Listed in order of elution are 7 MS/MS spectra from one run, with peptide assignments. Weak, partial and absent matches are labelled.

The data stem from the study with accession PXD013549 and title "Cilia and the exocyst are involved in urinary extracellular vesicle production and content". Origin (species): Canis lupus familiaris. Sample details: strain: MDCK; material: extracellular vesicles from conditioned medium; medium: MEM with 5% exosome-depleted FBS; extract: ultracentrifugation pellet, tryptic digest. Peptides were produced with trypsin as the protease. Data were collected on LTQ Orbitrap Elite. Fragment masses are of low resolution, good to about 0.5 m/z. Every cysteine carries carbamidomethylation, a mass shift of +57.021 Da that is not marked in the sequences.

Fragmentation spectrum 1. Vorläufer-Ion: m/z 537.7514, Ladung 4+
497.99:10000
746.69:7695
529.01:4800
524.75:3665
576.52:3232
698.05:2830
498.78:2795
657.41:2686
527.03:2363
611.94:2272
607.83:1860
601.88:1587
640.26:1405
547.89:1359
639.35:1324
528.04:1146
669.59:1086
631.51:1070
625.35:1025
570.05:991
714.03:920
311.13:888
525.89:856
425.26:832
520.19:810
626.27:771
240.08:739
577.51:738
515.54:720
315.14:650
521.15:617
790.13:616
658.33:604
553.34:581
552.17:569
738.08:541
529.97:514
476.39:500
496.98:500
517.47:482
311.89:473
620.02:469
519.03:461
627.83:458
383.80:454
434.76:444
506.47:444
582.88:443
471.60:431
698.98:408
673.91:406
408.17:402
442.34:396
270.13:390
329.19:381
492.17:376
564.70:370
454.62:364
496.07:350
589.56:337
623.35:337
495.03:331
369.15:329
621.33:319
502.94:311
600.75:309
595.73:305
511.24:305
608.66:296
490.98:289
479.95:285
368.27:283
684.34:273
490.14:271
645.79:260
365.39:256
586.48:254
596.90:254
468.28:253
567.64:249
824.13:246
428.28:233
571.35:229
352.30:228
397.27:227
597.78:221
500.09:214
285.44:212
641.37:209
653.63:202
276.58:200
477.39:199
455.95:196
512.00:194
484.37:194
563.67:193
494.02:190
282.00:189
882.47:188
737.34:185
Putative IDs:
1. QQAGGQSPGDAGPEDREVGHR [0.99]
Intensity explained: 50%; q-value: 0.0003; Observed mass: 2146.976 Da
Marked peaks:
- b3-17, 311.13
- y3, 369.15
- b5-17, 425.26
- b5, 442.34
- y4, 468.28
- y14^3+, 497.99
- y15^3+, 527.03
- y9^2+, 547.89
- b6 or y16^3+, 570.05
- y10^2+ or b13^2+, 576.52
- y18^3+, 607.83
- y11^2+, 611.94
- y19^3+, 631.51
- b7-18, 639.35
- b7-17, 640.26
- b7-17 isotope, 641.37
- b7, 657.41
- b7 isotope, 658.33
- y12^2+, 669.59
- y13^2+, 698.05
- y14^2+, 746.69

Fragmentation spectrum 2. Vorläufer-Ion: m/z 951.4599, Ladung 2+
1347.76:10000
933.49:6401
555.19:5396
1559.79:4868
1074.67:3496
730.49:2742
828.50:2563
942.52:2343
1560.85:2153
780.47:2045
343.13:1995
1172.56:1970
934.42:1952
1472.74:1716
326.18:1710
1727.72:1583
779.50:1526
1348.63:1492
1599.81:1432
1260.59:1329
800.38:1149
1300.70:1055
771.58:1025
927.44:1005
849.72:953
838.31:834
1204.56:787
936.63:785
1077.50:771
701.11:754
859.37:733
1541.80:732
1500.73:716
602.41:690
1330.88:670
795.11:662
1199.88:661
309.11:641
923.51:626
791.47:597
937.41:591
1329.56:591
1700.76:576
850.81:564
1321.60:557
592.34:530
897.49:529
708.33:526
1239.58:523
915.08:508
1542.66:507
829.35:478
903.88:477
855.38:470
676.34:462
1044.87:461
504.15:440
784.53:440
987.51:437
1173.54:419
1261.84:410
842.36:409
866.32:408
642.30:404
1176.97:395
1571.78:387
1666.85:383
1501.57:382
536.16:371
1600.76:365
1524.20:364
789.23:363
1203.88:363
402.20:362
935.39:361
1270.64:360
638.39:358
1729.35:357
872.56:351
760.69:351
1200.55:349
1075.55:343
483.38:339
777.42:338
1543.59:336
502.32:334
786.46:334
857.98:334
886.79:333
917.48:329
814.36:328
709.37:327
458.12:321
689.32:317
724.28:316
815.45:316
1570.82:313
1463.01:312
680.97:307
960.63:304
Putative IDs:
1. WRPDSGESQEQSLVQR [0.99]
Intensity explained: 60%; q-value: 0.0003; Observed mass: 1900.905 Da
Marked peaks:
- b2-17, 326.18
- b2, 343.13
- y3, 402.20
- b4, 555.19
- y5, 602.41
- b5, 642.30
- y6, 730.49
- y14-18^2+, 771.58
- y14^2+, 780.47
- a7, 800.38
- b7, 828.50
- b7 isotope, 829.35
- y15-18^2+, 849.72
- b8-18, 897.49
- p-18^2+, 942.52
- y8, 987.51
- y9, 1074.67
- y9 isotope, 1075.55
- b10, 1172.56
- b10 isotope, 1173.54
- y11, 1260.59
- b11, 1300.70
- y12, 1347.76
- y12 isotope, 1348.63
- a13, 1472.74
- b13, 1500.73
- b13 isotope, 1501.57
- y14-18, 1541.80
- y14-18 isotope, 1542.66
- y14, 1559.79
- y14 isotope, 1560.85
- b14, 1599.81
- b14 isotope, 1600.76
- b15, 1727.72

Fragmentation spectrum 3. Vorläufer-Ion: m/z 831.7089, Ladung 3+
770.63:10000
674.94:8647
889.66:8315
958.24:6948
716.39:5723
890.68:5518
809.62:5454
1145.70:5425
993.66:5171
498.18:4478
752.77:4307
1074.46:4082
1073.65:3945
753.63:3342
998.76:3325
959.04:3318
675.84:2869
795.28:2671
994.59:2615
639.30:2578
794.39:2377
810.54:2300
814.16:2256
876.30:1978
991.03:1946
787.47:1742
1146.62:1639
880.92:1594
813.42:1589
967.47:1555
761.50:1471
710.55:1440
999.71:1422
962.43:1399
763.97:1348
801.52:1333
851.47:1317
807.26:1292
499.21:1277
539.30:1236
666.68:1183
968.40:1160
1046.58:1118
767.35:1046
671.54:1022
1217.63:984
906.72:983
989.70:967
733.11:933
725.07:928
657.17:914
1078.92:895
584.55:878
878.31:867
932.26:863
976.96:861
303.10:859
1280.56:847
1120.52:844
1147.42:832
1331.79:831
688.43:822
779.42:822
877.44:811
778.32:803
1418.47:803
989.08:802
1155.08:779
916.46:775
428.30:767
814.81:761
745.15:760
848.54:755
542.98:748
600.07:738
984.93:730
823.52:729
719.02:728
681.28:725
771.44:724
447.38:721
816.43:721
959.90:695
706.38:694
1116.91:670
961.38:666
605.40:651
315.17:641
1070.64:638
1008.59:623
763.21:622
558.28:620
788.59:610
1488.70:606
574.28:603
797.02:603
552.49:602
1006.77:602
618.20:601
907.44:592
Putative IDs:
1. LAYCAHCLGVPGARPCPDYCR [0.99]
Intensity explained: 50%; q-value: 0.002; Observed mass: 2492.105 Da
Marked peaks:
- y3, 498.18
- y3 isotope, 499.21
- y16^3+, 639.30
- y11^2+, 674.94
- b6, 716.39
- y13^2+, 752.77
- b14^2+, 763.97
- y19^3+, 770.63
- y20^3+, 794.39
- y14^2+, 809.62
- b7, 876.30
- b7 isotope, 877.44
- y15^2+, 889.66
- y16^2+, 958.24
- y7, 967.47
- y7 isotope, 968.40
- b18-18^2+ or b8, 989.70
- y17^2+, 993.66
- b18^2+, 998.76
- b9, 1046.58
- y18^2+, 1073.65
- b10, 1145.70
- b10 isotope, 1146.62
- y19^2+, 1155.08

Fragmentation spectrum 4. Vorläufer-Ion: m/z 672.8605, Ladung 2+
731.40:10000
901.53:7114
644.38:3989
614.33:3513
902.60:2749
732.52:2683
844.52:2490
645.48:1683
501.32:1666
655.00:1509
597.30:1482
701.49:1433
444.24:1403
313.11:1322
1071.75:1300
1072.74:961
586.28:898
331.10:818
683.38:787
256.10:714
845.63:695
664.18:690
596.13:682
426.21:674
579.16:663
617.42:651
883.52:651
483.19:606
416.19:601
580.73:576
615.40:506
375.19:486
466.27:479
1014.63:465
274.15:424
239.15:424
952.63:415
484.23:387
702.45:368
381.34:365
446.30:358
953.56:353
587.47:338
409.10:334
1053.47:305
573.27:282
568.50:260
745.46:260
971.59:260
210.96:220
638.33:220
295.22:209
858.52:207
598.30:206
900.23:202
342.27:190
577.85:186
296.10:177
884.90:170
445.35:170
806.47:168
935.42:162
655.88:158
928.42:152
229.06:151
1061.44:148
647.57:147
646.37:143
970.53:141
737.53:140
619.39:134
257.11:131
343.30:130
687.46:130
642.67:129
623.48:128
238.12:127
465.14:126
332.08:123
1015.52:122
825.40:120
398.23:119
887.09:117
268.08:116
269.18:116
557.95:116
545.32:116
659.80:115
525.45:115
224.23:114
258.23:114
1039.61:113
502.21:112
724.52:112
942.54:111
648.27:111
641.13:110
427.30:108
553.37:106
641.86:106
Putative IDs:
1. GEGSLGLSQLEVR [0.40]
2. GEGSLGSLQLEVR [0.35]
3. other [0.25]
These differ by one swap of neighbours.
Observed mass: 1343.706 Da
Marked peaks (first sequence):
- y2-18, 256.10
- y2, 274.15
- b4-18, 313.11
- b4, 331.10
- a5, 416.19
- b5-18, 426.21
- b5-18 isotope, 427.30
- b5, 444.24
- b5 isotope, 445.35
- b6-18, 483.19
- b6, 501.32
- b6 isotope, 502.21
- b7-17, 597.30
- b7-17 isotope, 598.30
- b7, 614.33
- b7 isotope, 615.40
- y5, 644.38
- y5 isotope, 645.48
- b8-18, 683.38
- b8, 701.49
- b8 isotope, 702.45
- y6, 731.40
- y6 isotope, 732.52
- y7, 844.52
- y7 isotope, 845.63
- y8-18, 883.52
- y8, 901.53
- y8 isotope, 902.60
- y9, 1014.63
- y9 isotope, 1015.52
- b11-18, 1053.47

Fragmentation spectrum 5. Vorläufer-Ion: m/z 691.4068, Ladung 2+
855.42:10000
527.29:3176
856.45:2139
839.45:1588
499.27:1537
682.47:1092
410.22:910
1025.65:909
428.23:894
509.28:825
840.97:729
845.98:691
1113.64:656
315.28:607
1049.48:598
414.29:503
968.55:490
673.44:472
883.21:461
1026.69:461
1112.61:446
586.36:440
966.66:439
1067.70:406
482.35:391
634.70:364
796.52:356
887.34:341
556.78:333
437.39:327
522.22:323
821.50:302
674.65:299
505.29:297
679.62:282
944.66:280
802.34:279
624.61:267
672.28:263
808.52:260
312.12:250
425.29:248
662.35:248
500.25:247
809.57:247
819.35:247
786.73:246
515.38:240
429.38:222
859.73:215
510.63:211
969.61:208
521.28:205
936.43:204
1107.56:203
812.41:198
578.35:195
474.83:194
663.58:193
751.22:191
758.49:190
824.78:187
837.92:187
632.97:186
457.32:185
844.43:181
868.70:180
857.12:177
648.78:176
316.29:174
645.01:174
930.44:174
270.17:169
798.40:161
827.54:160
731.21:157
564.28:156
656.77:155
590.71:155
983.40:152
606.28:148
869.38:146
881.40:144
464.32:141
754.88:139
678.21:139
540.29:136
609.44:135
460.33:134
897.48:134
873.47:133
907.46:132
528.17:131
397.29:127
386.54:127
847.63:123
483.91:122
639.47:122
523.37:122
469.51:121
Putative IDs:
1. LGVSGLPATASLPAK [0.99]
Intensity explained: 60%; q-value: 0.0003; Observed mass: 1380.799 Da
Marked peaks:
- y3, 315.28
- y4-18, 410.22
- b5, 414.29
- y4, 428.23
- y4 isotope, 429.38
- a6, 499.27
- b6-18, 509.28
- y5, 515.38
- b6, 527.29
- b6 isotope, 528.17
- y6, 586.36
- p-18^2+, 682.47
- b9, 796.52
- a10, 839.45
- y9, 855.42
- y9 isotope, 856.45
- b11-18, 936.43
- y10, 968.55
- y10 isotope, 969.61
- y11, 1025.65
- y11 isotope, 1026.69
- b12, 1067.70
- y12, 1112.61

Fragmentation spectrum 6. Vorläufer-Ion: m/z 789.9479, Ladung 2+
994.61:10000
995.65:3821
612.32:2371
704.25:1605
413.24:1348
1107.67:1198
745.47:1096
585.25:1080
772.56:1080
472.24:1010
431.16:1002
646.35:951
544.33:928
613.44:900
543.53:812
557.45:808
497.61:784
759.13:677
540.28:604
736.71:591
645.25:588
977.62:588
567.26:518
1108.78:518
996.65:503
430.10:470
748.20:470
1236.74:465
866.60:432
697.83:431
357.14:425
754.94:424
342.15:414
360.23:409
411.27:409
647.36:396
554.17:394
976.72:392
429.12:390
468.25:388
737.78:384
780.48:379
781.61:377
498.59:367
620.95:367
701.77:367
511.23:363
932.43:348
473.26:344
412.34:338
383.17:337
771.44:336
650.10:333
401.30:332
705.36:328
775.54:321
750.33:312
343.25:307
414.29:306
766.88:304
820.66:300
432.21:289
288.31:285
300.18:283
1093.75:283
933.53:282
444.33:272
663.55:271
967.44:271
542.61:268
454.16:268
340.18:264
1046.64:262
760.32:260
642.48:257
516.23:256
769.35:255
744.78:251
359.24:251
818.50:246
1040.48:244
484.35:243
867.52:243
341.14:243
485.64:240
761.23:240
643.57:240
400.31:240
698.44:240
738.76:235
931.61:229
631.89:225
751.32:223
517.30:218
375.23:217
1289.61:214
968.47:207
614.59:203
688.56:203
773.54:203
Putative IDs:
1. GDDALLPIGDLRPVK [0.99]
Intensity explained: 44%; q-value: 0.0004; From protein: Intercellular adhesion molecule 1 (ICAM1, P33729); Residues: 430-444; Observed mass: 1577.881 Da
Marked peaks:
- y3, 343.25
- b5-18, 454.16
- b5, 472.24
- b5 isotope, 473.26
- b6-18, 567.26
- b6, 585.25
- y5, 612.32
- y5 isotope, 613.44
- y12^2+, 646.35
- y13^2+, 704.25
- b10, 967.44
- b10 isotope, 968.47
- y9, 994.61
- y9 isotope, 995.65
- y10, 1107.67
- y10 isotope, 1108.78
- b12, 1236.74

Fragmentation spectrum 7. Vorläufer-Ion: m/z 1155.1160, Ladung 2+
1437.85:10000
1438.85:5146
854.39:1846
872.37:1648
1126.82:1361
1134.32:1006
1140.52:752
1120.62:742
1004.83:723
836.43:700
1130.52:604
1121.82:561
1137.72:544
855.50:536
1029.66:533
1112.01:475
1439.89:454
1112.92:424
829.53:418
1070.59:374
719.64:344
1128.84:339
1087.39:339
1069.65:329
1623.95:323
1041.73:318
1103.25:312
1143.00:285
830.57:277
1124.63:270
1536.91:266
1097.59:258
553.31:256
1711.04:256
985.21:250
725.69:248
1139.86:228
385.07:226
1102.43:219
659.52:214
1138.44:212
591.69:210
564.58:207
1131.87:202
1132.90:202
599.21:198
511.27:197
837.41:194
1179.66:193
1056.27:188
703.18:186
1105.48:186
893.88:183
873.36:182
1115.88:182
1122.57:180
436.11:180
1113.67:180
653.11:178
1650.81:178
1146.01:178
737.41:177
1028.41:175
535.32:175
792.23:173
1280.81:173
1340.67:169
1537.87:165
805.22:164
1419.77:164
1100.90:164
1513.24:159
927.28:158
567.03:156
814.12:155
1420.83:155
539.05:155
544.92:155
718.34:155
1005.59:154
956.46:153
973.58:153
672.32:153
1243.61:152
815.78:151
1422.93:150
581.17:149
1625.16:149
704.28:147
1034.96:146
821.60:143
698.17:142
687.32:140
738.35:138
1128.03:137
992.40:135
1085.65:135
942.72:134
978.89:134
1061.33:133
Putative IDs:
1. TAEPAESSVPPITSIGIDNLGLK [0.99]
Intensity explained: 51%; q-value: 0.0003; Observed mass: 2308.217 Da
Marked peaks:
- y6, 659.52
- y14^2+, 719.64
- y8, 829.53
- y8 isotope, 830.57
- b9-18, 854.39
- b9-18 isotope, 855.50
- b9, 872.37
- b9 isotope, 873.36
- y10, 1029.66
- y11, 1130.52
- y14, 1437.85
- y14 isotope, 1438.85
- y15, 1536.91
- y16, 1623.95
- y17, 1711.04